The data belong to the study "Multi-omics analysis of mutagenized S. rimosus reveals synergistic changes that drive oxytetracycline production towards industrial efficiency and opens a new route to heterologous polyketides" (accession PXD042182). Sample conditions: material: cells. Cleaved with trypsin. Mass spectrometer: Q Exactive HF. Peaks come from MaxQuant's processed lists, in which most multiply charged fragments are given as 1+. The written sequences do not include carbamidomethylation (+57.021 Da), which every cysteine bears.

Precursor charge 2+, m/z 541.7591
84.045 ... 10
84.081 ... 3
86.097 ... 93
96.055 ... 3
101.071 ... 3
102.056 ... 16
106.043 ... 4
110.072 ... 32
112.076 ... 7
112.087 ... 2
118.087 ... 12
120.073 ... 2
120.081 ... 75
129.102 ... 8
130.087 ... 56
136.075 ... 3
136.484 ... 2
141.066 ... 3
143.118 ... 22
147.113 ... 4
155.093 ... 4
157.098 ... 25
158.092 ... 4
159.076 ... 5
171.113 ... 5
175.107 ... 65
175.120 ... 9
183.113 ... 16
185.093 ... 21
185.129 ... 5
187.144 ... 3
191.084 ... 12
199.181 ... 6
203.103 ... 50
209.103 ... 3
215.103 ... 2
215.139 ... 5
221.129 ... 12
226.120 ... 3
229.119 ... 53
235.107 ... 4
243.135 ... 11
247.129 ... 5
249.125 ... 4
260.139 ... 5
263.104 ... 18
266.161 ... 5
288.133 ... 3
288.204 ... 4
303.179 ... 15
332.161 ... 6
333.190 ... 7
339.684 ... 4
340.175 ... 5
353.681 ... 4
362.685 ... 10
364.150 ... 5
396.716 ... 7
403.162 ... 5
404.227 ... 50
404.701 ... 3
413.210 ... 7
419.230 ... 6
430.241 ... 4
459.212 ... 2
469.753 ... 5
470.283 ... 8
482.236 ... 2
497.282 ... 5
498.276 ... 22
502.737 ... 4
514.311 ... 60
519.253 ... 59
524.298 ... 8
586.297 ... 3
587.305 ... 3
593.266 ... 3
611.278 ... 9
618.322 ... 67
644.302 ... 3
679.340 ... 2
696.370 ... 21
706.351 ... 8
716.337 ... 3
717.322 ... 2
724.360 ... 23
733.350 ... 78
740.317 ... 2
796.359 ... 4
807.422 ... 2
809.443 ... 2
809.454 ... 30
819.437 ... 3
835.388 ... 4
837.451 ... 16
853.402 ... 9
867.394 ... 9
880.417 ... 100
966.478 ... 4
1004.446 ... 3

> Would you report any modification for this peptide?
No modifications to list.

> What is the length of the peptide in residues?
It contains 10 residues.

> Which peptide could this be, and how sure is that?
#1 TTFDVDAASR (0.99)

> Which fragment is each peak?
y8 = 880.417 | y7 = 733.350 | Imm-F = 120.081 | y6 = 618.322 | a2 = 175.107 | y5 = 519.253 | y4 = 404.227 | b2 = 203.103 | b2-H2O = 185.093 | FD internal = 263.104 | TF-CO internal = 221.129 | y1 = 175.120 | y3 = 333.190 | b3-H2O = 332.161 | TFD internal = 364.150 | AS internal = 159.076 | y1-NH3 = 158.092 | TF internal = 249.125 | FD-CO internal = 235.107 | AS-H2O internal = 141.066 | y9-H2O^2 = 482.236 | Imm-R-NH3 = 112.087 | DV internal = 215.103

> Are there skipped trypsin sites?
Zero.

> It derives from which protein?
Peptidase propeptide and YPEB domain protein (SRIMR7_08755, A0ABY3YWB7), residues 143 to 152.

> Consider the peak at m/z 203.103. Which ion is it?
For m/z 203.103, the assignment is b2: the first 2 residues (TT), charge 1+.